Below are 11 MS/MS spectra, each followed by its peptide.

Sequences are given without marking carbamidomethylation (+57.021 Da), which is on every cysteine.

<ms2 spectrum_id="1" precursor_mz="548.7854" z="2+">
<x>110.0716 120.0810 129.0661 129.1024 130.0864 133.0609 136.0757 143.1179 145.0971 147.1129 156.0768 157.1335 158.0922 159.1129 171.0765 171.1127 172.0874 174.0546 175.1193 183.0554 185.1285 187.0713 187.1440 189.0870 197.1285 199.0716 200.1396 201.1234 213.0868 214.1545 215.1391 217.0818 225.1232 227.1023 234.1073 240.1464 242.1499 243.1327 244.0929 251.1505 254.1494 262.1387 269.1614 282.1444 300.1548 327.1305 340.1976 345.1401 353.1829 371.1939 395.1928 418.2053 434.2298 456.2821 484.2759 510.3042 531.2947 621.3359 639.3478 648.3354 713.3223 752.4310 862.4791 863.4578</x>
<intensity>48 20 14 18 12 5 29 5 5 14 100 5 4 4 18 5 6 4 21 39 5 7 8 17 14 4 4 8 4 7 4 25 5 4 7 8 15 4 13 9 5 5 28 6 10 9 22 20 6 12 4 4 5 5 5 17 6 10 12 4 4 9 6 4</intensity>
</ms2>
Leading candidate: TDQLEGIALH
Conf.: 0.99
Theoretical neutral mass: 1095.5560 Da
Intensity explained: 59%
Precursor neutral mass: 1095.556 Da
Explained peaks: 110.0716 -> Imm-H, 143.1179 -> internal-GI-CO, 156.0768 -> y_1, 157.1335 -> internal-IA-CO, 171.1127 -> internal-GI, 185.1285 -> internal-IA, 187.0713 -> internal-EG, 189.0870 -> a_2, 199.0716 -> b_2-H2O, 214.1545 -> internal-QL-CO, 215.1391 -> internal-LE-CO, 217.0818 -> b_2, 225.1232 -> internal-LE-H2O, 242.1499 -> internal-QL, 243.1327 -> internal-LE, 244.0929 -> internal-DQ, 251.1505 -> y_2-H2O, 269.1614 -> y_2, 282.1444 -> internal-LEG-H2O, 300.1548 -> internal-LEG, 327.1305 -> b_3-H2O, 340.1976 -> y_3, 345.1401 -> b_3, 353.1829 -> internal-QLE-H2O, 371.1939 -> internal-QLE, 510.3042 -> y_5, 621.3359 -> y_6-H2O, 639.3478 -> y_6, 752.4310 -> y_7, 862.4791 -> y_8-H2O, 863.4578 -> y_8-NH3

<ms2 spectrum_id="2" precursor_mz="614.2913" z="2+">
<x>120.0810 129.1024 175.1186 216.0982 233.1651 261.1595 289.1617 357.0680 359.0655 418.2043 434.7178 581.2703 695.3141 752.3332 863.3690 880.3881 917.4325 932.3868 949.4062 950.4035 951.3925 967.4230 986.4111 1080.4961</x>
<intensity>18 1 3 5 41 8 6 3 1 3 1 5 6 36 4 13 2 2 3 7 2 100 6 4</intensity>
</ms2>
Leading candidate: FISQGNYENR
Conf.: 0.99
Theoretical neutral mass: 1226.5680 Da
Intensity explained: 94%
Precursor neutral mass: 1226.568 Da
Explained peaks: 120.0810 -> Imm-F, 175.1186 -> y_1, 216.0982 -> internal-SQ, 233.1651 -> a_2, 261.1595 -> b_2, 289.1617 -> y_2, 418.2043 -> y_3, 581.2703 -> y_4, 695.3141 -> y_5, 752.3332 -> y_6, 863.3690 -> y_7-NH3, 880.3881 -> y_7, 949.4062 -> y_8-H2O, 950.4035 -> y_8-NH3, 967.4230 -> y_8, 1080.4961 -> y_9

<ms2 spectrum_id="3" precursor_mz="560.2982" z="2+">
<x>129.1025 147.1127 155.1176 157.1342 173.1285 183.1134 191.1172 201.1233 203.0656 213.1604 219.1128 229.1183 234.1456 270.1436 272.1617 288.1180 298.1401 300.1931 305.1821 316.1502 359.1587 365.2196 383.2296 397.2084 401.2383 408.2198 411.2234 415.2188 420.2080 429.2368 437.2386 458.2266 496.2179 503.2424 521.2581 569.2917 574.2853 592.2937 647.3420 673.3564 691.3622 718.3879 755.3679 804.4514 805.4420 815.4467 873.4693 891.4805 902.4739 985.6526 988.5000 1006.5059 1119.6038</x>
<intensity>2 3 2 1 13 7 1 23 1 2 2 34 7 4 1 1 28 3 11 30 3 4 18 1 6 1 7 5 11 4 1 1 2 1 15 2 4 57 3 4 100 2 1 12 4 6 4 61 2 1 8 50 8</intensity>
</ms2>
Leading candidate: IDSIVATN[+0.9840]ASK
Conf.: 0.99
Theoretical neutral mass: 1118.5819 Da
Intensity explained: 85%
Precursor neutral mass: 1118.582 Da
Explained peaks: 129.1025 -> y_1-H2O, 147.1127 -> y_1, 201.1233 -> a_2, 203.0656 -> internal-DS, 213.1604 -> internal-IV, 229.1183 -> b_2, 234.1456 -> y_2, 272.1617 -> internal-VAT, 288.1180 -> internal-ATN[+0.9840], 298.1401 -> b_3-H2O, 300.1931 -> internal-SIV, 305.1821 -> y_3, 316.1502 -> b_3, 359.1587 -> internal-ATN[+0.9840]A, 401.2383 -> a_4, 411.2234 -> b_4-H2O, 415.2188 -> internal-DSIV, 420.2080 -> y_4, 429.2368 -> b_4, 437.2386 -> y_9-H2O++, 503.2424 -> y_5-H2O, 521.2581 -> y_5, 574.2853 -> y_6-H2O, 592.2937 -> y_6, 673.3564 -> y_7-H2O, 691.3622 -> y_7, 804.4514 -> y_8, 873.4693 -> y_9-H2O, 891.4805 -> y_9, 988.5000 -> y_10-H2O, 1006.5059 -> y_10

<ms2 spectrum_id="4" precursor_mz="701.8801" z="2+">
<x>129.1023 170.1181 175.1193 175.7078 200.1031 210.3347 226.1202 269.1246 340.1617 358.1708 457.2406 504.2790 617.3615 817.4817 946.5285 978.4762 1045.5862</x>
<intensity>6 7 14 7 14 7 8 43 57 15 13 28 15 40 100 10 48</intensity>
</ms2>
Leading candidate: [+43.0058]-GVSAVESILTLDR
Conf.: 0.90
Theoretical neutral mass: 1401.7464 Da
Intensity explained: 89%
Precursor neutral mass: 1401.746 Da
Explained peaks: 175.1193 -> y_1, 200.1031 -> b_2, 269.1246 -> b_3-H2O, 340.1617 -> b_4-H2O, 358.1708 -> b_4, 457.2406 -> b_5, 504.2790 -> y_4, 617.3615 -> y_5, 817.4817 -> y_7, 946.5285 -> y_8, 1045.5862 -> y_9

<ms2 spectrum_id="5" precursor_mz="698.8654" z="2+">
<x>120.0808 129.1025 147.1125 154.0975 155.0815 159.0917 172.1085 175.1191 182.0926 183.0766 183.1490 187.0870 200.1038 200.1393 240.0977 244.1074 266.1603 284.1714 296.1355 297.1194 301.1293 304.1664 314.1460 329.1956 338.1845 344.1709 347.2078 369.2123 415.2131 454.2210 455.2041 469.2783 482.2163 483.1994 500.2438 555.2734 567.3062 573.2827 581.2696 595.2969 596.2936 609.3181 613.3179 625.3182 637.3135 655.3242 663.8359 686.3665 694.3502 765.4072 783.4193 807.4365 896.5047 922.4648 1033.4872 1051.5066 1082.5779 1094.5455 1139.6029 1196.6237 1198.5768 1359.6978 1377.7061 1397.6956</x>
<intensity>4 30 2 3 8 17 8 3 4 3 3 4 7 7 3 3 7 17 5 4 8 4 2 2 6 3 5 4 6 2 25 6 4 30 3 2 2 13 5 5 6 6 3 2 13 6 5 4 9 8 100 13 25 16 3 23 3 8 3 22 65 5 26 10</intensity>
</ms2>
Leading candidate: QAGGWLPISAMHK as its M+1 isotope
Conf.: 0.99
Theoretical neutral mass: 1394.7129 Da
Intensity explained: 57%
Source protein: NADH dehydrogenase [ubiquinone] flavoprotein 2, mitochondrial-like (LOC113497892, A0A7E5VZG6)
Precursor neutral mass: 1395.716 Da (M+1 peak)
Explained peaks: 129.1025 -> y_1-H2O, 147.1125 -> y_1, 159.0917 -> Imm-W, 172.1085 -> a_2, 182.0926 -> b_2-H2O, 183.0766 -> b_2-NH3, 200.1038 -> b_2, 240.0977 -> b_3-NH3, 244.1074 -> internal-GW, 266.1603 -> y_2-H2O, 284.1714 -> y_2, 296.1355 -> b_4-H2O, 297.1194 -> b_4-NH3, 301.1293 -> internal-GGW, 314.1460 -> b_4, 369.2123 -> internal-PISA, 415.2131 -> y_3, 482.2163 -> b_5-H2O, 483.1994 -> b_5-NH3, 555.2734 -> y_5-H2O, 573.2827 -> y_5, 595.2969 -> b_6-H2O, 613.3179 -> b_6, 625.3182 -> b_12++, 637.3135 -> internal-PISAMH, 686.3665 -> y_6, 765.4072 -> y_7-H2O, 783.4193 -> y_7, 896.5047 -> y_8, 1082.5779 -> y_9, 1094.5455 -> b_11-H2O, 1139.6029 -> y_10, 1196.6237 -> y_11

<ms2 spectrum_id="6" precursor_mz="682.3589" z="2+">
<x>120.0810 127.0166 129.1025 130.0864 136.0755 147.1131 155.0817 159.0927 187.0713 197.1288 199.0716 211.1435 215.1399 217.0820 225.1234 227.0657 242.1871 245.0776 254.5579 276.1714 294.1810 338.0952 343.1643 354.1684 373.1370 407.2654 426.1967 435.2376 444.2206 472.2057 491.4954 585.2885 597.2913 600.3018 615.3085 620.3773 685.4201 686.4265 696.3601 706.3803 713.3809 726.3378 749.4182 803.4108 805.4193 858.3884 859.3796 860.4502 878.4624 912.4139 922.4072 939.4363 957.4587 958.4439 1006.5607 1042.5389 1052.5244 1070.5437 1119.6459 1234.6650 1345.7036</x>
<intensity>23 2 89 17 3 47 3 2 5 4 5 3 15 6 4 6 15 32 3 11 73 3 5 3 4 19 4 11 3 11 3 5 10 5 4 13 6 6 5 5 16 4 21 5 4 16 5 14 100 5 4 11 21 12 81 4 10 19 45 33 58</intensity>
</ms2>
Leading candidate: EDLKEENVLFK
Conf.: 0.99
Theoretical neutral mass: 1362.7031 Da
Intensity explained: 78%
Source protein: Geminin (LOC113498846, A0A7E5W2R0)
Precursor neutral mass: 1362.703 Da
Explained peaks: 120.0810 -> Imm-F, 129.1025 -> y_1-H2O, 130.0864 -> y_1-NH3, 147.1131 -> y_1, 217.0820 -> a_2, 227.0657 -> b_2-H2O, 242.1871 -> internal-LK, 245.0776 -> b_2, 276.1714 -> y_2-H2O, 294.1810 -> y_2, 343.1643 -> internal-ENV, 373.1370 -> internal-EEN, 407.2654 -> y_3, 472.2057 -> internal-EENV, 597.2913 -> b_5-H2O, 600.3018 -> b_10-H2O++, 615.3085 -> b_5, 620.3773 -> y_5, 726.3378 -> b_6-H2O, 749.4182 -> y_6, 858.3884 -> b_7, 860.4502 -> y_7-H2O, 878.4624 -> y_7, 939.4363 -> b_8-H2O, 957.4587 -> b_8, 1006.5607 -> y_8, 1042.5389 -> a_9, 1052.5244 -> b_9-H2O, 1070.5437 -> b_9, 1119.6459 -> y_9, 1234.6650 -> y_10

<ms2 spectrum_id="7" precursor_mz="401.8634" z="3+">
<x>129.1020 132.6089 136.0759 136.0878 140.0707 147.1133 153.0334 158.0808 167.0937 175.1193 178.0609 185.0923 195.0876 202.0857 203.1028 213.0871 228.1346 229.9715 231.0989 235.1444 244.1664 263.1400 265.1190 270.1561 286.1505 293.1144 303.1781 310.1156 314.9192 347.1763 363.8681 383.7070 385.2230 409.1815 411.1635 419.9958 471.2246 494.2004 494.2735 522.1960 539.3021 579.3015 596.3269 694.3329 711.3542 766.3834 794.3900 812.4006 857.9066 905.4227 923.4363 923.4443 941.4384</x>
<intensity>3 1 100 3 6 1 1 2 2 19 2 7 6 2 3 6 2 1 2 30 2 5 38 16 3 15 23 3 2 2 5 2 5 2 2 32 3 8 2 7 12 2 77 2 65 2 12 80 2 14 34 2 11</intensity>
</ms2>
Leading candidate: VYETN[+0.9840]GHVQR
Conf.: 0.99
Theoretical neutral mass: 1202.5680 Da
Intensity explained: 84%
Source protein: m7GpppX diphosphatase (LOC113505511, A0A7E5WTA2)
Precursor neutral mass: 1202.568 Da
Explained peaks: 136.0759 -> Imm-Y, 167.0937 -> internal-GH-CO, 175.1193 -> y_1, 195.0876 -> internal-GH, 203.1028 -> internal-ET-CO, 213.0871 -> internal-ET-H2O, 228.1346 -> internal-VQ, 231.0989 -> internal-ET, 235.1444 -> a_2, 263.1400 -> b_2, 265.1190 -> internal-YE-CO, 270.1561 -> y_4++, 286.1505 -> y_2-NH3, 293.1144 -> internal-YE, 303.1781 -> y_2, 310.1156 -> internal-N[+0.9840]GH, 385.2230 -> y_3-NH3, 409.1815 -> internal-N[+0.9840]GHV, 411.1635 -> internal-TN[+0.9840]GH, 471.2246 -> y_8++, 539.3021 -> y_4, 579.3015 -> y_5-NH3, 596.3269 -> y_5, 694.3329 -> y_6-NH3, 711.3542 -> y_6, 794.3900 -> y_7-H2O, 812.4006 -> y_7, 923.4363 -> y_8-H2O, 941.4384 -> y_8

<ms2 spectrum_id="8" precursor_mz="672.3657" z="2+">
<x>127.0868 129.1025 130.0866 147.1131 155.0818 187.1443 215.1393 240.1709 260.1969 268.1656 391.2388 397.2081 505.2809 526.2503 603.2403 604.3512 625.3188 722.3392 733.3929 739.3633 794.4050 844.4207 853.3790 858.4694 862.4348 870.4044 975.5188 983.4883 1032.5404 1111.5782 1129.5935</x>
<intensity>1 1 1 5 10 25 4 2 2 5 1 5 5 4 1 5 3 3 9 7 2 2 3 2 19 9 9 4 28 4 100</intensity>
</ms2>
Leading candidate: TIPGIEEVNMIK
Conf.: 0.99
Theoretical neutral mass: 1342.7166 Da
Intensity explained: 89%
Precursor neutral mass: 1342.717 Da
Explained peaks: 127.0868 -> internal-PG-CO, 129.1025 -> y_1-H2O, 130.0866 -> y_1-NH3, 147.1131 -> y_1, 155.0818 -> internal-PG, 187.1443 -> a_2, 215.1393 -> b_2, 260.1969 -> y_2, 268.1656 -> internal-IPG, 391.2388 -> y_3, 397.2081 -> internal-PGIE, 505.2809 -> y_4, 526.2503 -> internal-PGIEE, 604.3512 -> y_5, 625.3188 -> internal-PGIEEV, 733.3929 -> y_6, 844.4207 -> y_7-H2O, 862.4348 -> y_7, 975.5188 -> y_8, 1032.5404 -> y_9, 1111.5782 -> y_10-H2O, 1129.5935 -> y_10

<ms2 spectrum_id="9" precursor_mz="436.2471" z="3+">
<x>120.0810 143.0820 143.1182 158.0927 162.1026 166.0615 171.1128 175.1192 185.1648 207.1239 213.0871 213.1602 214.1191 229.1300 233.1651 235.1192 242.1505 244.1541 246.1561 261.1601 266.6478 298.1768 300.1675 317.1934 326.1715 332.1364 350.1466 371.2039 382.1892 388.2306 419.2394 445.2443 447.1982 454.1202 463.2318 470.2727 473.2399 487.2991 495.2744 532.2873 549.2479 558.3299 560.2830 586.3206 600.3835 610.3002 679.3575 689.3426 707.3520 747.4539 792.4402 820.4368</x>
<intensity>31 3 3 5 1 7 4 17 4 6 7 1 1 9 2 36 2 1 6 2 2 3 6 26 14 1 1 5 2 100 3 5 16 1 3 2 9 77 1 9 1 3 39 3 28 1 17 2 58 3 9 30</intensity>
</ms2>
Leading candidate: PHPDIFLVAAAR
Conf.: 0.99
Theoretical neutral mass: 1305.7194 Da
Intensity explained: 95%
Precursor neutral mass: 1305.719 Da
Explained peaks: 120.0810 -> Imm-F, 143.0820 -> internal-AA, 143.1182 -> internal-VA-CO, 158.0927 -> y_1-NH3, 171.1128 -> internal-VA, 175.1192 -> y_1, 185.1648 -> internal-LV-CO, 207.1239 -> a_2, 213.0871 -> internal-PD, 213.1602 -> internal-LV, 214.1191 -> internal-AAA, 229.1300 -> y_2-NH3, 233.1651 -> internal-IF-CO, 235.1192 -> b_2, 242.1505 -> internal-VAA, 244.1541 -> y_5++, 246.1561 -> y_2, 261.1601 -> internal-IF, 300.1675 -> y_3-NH3, 317.1934 -> y_3, 326.1715 -> internal-PDI, 350.1466 -> internal-HPD, 371.2039 -> y_4-NH3, 388.2306 -> y_4, 447.1982 -> b_4, 463.2318 -> internal-HPDI, 470.2727 -> y_5-NH3, 473.2399 -> internal-PDIF, 487.2991 -> y_5, 532.2873 -> a_5, 560.2830 -> b_5, 586.3206 -> internal-PDIFL, 600.3835 -> y_6, 679.3575 -> a_6, 689.3426 -> b_6-H2O, 707.3520 -> b_6, 747.4539 -> y_7, 792.4402 -> a_7, 820.4368 -> b_7

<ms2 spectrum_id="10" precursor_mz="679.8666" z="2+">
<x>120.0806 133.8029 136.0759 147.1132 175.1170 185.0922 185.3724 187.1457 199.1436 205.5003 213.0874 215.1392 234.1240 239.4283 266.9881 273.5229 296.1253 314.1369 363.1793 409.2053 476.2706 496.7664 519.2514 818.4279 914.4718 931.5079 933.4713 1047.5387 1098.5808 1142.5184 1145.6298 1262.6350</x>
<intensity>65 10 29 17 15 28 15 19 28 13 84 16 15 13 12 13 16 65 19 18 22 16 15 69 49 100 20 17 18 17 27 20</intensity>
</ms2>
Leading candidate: PDTIIENVLTDK as its M+1 isotope
Conf.: 0.99
Theoretical neutral mass: 1356.7137 Da
Intensity explained: 59%
Source protein: Codanin-1 (LOC113502263, A0A7E5WFS9)
Precursor neutral mass: 1357.719 Da (M+1 peak)
Explained peaks: 147.1132 -> y_1, 185.0922 -> a_2, 187.1457 -> internal-TI-CO, 213.0874 -> b_2, 215.1392 -> internal-TI, 296.1253 -> b_3-H2O, 314.1369 -> b_3, 409.2053 -> b_4-H2O, 476.2706 -> y_4, 818.4279 -> y_7, 914.4718 -> y_8-NH3, 931.5079 -> y_8, 1145.6298 -> y_10

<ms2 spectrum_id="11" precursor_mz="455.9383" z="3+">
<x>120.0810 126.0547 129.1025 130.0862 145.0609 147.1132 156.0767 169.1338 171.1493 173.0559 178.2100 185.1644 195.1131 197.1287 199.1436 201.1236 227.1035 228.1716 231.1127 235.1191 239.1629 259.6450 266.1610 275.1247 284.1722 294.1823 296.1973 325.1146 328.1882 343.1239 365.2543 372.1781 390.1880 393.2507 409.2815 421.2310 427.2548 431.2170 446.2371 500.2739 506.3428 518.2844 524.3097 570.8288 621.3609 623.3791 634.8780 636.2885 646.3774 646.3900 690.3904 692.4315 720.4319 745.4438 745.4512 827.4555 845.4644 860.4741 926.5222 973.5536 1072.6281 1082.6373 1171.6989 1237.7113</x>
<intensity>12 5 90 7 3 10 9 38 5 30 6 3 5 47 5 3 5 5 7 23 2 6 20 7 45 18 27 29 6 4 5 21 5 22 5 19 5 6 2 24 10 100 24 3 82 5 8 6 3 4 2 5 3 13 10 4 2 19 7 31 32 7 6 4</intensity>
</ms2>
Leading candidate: PPVVLDVKPHHK
Conf.: 0.99
Theoretical neutral mass: 1364.7929 Da
Intensity explained: 82%
Source protein: tRNA (cytosine(34)-C(5))-methyltransferase (LOC113494141, A0A7E5VIP3)
Precursor neutral mass: 1364.793 Da
Explained peaks: 129.1025 -> y_1-H2O, 130.0862 -> y_1-NH3, 147.1132 -> y_1, 169.1338 -> internal-PV-CO, 171.1493 -> internal-VV-CO, 195.1131 -> b_2, 197.1287 -> internal-PV, 199.1436 -> internal-VV, 228.1716 -> internal-VK, 235.1191 -> internal-PH, 259.6450 -> y_4++, 266.1610 -> y_2-H2O, 275.1247 -> internal-HH, 284.1722 -> y_2, 294.1823 -> b_3, 296.1973 -> internal-PVV, 328.1882 -> internal-VLD, 365.2543 -> a_4, 372.1781 -> internal-PHH, 393.2507 -> b_4, 409.2815 -> internal-PVVL, 421.2310 -> y_3, 427.2548 -> internal-VVLD, 500.2739 -> y_4-H2O, 518.2844 -> y_4, 524.3097 -> internal-PVVLD, 621.3609 -> b_6, 623.3791 -> internal-PVVLDV, 634.8780 -> y_11++, 646.3774 -> y_5, 692.4315 -> a_7, 720.4319 -> b_7, 745.4438 -> y_6, 860.4741 -> y_7, 973.5536 -> y_8, 1072.6281 -> y_9, 1082.6373 -> b_10, 1171.6989 -> y_10

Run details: Species listed for the study: Spodoptera frugiperda and Trichoplusia ni. Protease for the digest: trypsin. Where isotope peaks gave a fragment's charge, it was converted to its singly charged m/z.